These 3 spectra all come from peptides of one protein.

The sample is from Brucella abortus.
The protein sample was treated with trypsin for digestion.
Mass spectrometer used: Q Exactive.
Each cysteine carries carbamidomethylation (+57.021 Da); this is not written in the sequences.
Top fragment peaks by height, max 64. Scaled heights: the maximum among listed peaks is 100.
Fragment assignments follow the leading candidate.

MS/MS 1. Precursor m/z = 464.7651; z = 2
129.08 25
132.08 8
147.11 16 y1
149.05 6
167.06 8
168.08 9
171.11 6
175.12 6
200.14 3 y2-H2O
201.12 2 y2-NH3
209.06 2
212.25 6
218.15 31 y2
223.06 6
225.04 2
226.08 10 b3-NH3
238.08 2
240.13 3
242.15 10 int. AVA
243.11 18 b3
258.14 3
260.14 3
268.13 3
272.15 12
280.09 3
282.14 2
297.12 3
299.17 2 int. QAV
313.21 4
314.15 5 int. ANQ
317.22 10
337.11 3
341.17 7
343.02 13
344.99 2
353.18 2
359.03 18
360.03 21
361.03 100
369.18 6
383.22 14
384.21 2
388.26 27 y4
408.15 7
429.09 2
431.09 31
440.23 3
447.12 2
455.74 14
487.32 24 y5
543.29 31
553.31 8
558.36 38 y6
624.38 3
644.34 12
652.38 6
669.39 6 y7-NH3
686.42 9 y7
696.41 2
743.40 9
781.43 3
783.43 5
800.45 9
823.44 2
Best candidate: GANQAVAVAK, probability 99%

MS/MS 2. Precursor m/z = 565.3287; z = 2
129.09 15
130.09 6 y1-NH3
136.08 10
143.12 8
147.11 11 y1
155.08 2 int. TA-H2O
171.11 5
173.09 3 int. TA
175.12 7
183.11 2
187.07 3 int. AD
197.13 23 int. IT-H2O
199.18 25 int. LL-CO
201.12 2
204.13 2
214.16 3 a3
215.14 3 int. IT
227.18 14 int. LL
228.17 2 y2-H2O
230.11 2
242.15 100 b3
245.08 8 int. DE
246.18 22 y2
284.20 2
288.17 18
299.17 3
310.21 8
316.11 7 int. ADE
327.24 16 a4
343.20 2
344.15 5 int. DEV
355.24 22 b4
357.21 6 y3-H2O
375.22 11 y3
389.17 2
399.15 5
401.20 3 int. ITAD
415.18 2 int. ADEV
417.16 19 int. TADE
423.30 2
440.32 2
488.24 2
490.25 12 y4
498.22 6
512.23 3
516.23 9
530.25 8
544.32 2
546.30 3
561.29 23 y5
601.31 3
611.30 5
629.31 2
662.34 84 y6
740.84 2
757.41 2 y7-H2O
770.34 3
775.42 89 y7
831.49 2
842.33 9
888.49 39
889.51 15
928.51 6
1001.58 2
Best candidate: GALLITADEVK, probability 99%

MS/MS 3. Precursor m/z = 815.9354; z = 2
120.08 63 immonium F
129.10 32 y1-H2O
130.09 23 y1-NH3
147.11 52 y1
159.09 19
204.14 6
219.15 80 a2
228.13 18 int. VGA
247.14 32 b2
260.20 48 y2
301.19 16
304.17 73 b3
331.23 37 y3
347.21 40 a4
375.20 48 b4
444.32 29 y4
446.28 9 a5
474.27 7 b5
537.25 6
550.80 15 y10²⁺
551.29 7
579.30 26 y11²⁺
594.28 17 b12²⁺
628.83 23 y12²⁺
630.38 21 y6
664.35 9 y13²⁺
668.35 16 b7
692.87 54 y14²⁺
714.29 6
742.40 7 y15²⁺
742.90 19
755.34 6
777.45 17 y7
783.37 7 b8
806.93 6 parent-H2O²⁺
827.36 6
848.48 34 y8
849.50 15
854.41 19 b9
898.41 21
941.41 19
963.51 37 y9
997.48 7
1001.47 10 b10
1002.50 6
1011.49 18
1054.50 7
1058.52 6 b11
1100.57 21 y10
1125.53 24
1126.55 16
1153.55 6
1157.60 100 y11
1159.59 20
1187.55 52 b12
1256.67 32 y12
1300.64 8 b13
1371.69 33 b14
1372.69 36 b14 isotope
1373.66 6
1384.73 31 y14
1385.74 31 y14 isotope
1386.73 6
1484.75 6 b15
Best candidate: FVGAVGHDAFGELALK, probability 99%

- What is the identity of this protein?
  Ribokinase (rbsK, Q57A76).

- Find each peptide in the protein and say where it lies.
  GANQAVAVAK (47-56), FVGAVGHDAFGELALK (63-78), GALLITADEVK (233-243).

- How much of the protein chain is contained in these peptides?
  12% (37 of 313 residues).